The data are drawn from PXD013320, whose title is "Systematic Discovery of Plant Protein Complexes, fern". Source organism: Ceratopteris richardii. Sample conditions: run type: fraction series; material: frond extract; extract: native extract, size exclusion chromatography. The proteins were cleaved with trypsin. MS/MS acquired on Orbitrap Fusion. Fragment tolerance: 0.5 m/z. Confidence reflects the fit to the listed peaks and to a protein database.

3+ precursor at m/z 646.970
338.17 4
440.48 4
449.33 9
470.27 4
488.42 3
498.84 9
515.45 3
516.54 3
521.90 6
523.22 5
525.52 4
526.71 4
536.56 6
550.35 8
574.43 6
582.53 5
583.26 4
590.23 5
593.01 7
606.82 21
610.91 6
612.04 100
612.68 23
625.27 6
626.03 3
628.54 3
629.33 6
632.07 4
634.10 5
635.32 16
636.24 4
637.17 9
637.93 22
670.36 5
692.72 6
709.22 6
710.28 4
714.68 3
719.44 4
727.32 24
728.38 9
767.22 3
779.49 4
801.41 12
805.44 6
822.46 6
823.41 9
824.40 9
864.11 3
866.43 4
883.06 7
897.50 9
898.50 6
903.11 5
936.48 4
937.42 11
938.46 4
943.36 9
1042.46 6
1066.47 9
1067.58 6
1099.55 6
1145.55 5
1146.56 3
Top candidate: YAEDHDLVVGLGM(ox)NAYR
Certainty: very high, 99%
Calculated monoisotopic mass: 1937.8942 Da
Explained intensity: 34%
Backbone bonds with an ion: 8 of 16
Protein's organism: Ceratopteris richardii
Precursor neutral mass: 1937.888 Da
Explained peaks: 338.17 = y2 | 449.33 = y8²⁺ | 498.84 = y9²⁺ | 521.90 = b9²⁺ | 523.22 = y4 | 550.35 = b10²⁺ | 606.82 = b11²⁺ | 635.32 = b12²⁺ | 670.36 = y5 | 727.32 = y6 | 728.38 = y6+i | 801.41 = b15²⁺ | 823.41 = y7-NH3 | 883.06 = b16²⁺ | 897.50 = y8 | 898.50 = y8+i | 943.36 = b8 | 1042.46 = b9 | 1099.55 = b10